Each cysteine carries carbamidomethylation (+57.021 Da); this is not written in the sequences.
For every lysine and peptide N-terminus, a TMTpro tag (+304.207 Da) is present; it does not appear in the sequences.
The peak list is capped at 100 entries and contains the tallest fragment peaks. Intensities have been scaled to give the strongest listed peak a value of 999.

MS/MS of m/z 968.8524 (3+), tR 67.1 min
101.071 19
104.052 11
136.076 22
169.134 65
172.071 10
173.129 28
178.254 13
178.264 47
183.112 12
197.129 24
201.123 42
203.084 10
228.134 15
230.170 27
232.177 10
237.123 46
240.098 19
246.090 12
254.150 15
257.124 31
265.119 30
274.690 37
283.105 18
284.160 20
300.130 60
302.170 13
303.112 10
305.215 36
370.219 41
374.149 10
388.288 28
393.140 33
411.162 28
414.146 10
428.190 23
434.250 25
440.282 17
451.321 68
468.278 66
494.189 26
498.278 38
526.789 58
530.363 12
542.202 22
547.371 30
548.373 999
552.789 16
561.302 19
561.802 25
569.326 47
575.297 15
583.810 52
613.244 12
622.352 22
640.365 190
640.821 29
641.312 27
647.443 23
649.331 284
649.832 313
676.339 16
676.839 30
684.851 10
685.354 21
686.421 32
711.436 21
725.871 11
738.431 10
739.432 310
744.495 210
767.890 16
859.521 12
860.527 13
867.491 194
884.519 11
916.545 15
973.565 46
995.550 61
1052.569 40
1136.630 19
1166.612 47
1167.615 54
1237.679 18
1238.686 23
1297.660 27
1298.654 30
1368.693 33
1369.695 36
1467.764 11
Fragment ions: 101.071 [immonium Q] | 104.052 [immonium M] | 136.076 [immonium Y] | 169.134 [int. PV-CO] | 172.071 [int. GN] | 173.129 [int. VT-CO] | 183.112 [int. VT-H2O] | 197.129 [int. PV] | 201.123 [int. VT] | 203.084 [int. MA] | 228.134 [int. VQ] | 237.123 [int. TY-CO] | 246.090 [int. NM] | 257.124 [int. QQ] | 265.119 [int. TY] | 274.690 [y2 2+] | 284.160 [int. TVT-H2O] | 300.130 [int. QGN] | 302.170 [int. TVT] | 303.112 [int. GNM] | 305.215 [cleaved tag] | 374.149 [int. GNMA] | 393.140 [int. YGGD] | 428.190 [int. QQGN] | 440.282 [a1] | 451.321 [y1] | 468.278 [b1] | 530.363 [y2-H2O] | 548.373 [y2] | 569.326 [b2] | 622.352 [b3-H2O] | 640.365 [b3] | 647.443 [y3] | 711.436 [a4] | 739.432 [b4] | 744.495 [y4] | 859.521 [y5] | 867.491 [b5] | 916.545 [y6] | 973.565 [y7] | 995.550 [b6] | 1052.569 [b7] | 1136.630 [y8] | 1166.612 [b8] | 1167.615 [b8 M+1] | 1237.679 [y9] | 1238.686 [y9 M+1] | 1297.660 [b9] | 1298.654 [b9 M+1] | 1368.693 [b10] | 1369.695 [b10 M+1] | 1467.764 [b11]
Peptide: YTAVQQGNMAVTVTYGGDPVPK
Reliability: 99%
Mods: only the fixed ones | Molecular formula: C117[13C]14H208N28[15N]4O39S | Monoisotopic mass: 2903.5348 Da | Precursor error: +0.2 ppm | Bonds covered: 20 of 21 | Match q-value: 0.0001 | Protein: Filamin-C (Flnc, Q8VHX6) | Location: 933-954 | Species: Mus musculus | Neutral mass: 2903.535 Da

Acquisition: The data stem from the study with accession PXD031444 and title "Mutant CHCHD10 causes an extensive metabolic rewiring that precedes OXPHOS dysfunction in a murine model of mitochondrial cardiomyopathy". The sample was taken from Mus musculus. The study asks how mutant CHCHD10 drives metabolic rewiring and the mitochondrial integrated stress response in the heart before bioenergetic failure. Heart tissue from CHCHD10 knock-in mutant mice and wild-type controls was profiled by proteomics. Sample conditions: material: heart. Protease: trypsin. Instrument used: Orbitrap Fusion Lumos. Fragmentation used: HCD.